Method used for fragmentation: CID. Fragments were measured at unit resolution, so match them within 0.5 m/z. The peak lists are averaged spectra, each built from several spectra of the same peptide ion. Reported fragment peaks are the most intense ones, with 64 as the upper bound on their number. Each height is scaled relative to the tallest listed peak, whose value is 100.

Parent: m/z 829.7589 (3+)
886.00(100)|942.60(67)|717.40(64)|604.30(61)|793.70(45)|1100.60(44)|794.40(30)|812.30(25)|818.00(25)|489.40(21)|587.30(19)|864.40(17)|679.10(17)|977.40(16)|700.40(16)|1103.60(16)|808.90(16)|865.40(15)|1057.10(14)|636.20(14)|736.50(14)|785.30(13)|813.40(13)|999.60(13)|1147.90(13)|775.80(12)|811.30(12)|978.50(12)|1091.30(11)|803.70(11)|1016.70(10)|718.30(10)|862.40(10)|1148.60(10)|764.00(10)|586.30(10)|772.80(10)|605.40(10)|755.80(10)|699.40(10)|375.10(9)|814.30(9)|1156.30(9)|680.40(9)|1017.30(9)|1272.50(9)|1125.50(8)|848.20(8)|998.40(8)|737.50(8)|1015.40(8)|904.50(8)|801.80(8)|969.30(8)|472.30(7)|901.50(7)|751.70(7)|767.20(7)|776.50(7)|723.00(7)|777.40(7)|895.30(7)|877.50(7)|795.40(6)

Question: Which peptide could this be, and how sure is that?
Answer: LGYAQFLALM[Oxidation]M[Oxidation]ISDALIDNSLR 99%

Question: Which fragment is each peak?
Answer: 375.10 y3; 489.40 y4; 604.30 y5; 717.40 y6; 901.50 y8; 1016.70 y9; 1103.60 y10; 755.80 y13²⁺; 848.20 y15²⁺; 904.50 y16²⁺; 680.40 b6; 864.40 b8; 977.40 b9; 636.20 b11²⁺; 736.50 b13²⁺; 886.00 b16²⁺; 942.60 b17²⁺; 1057.10 b19²⁺; 1100.60 b20²⁺; 472.30 y4-NH3; 586.30 y5-H2O; 587.30 y5-NH3; 699.40 y6-H2O; 700.40 y6-NH3; 998.40 y9-H2O; 776.50 b7-NH3; 793.70 b14²⁺ or b7; 605.40 y5 isotope; 718.30 y6 isotope; 978.50 b9 isotope